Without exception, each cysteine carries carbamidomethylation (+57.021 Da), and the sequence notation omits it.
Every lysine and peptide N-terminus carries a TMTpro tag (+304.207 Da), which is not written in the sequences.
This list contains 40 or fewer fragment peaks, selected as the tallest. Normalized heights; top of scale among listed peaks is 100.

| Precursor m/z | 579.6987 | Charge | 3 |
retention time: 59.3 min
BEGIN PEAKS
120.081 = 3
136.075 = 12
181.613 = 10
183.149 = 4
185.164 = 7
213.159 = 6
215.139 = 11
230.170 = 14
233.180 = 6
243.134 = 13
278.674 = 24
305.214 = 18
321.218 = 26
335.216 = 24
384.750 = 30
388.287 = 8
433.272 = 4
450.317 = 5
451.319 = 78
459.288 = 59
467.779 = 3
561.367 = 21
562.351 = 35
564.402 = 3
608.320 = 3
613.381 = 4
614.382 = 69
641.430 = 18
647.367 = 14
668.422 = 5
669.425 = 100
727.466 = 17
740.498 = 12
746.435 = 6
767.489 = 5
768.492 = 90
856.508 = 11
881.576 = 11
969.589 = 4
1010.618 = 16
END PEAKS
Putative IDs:
* PGPIVIELYK - 99%
Modified residues: only the fixed ones | Theoretical neutral mass: 1736.0733 Da | Mass error: +0.5 ppm | Share of listed intensity explained: 68% | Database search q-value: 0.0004 | Protein match: Axin interactor, dorsalization-associated protein (AIDA, Q96BJ3) | Location: 268-277
Explained peaks: imm(Y) (136.075), internal IV-CO (185.164), internal IV (213.159), internal IE-CO (215.139), internal IE (243.134), intact tag (305.214), y1 (451.319), b2 (459.288), y2 (614.382), a4 (641.430), b4 (669.425), y3 (727.466), a5 (740.498), b5 (768.492), y4 (856.508), b6 (881.576), y5 (969.589), b7 (1010.618)

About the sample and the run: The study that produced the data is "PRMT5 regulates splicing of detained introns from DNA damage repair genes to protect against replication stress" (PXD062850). The sample analysed here came from Homo sapiens. Conditions of this sample: material: Merkel cell carcinoma cells. Proteins were cut into peptides with trypsin. Spectra were acquired by HCD fragmentation; the instrument was Orbitrap Eclipse.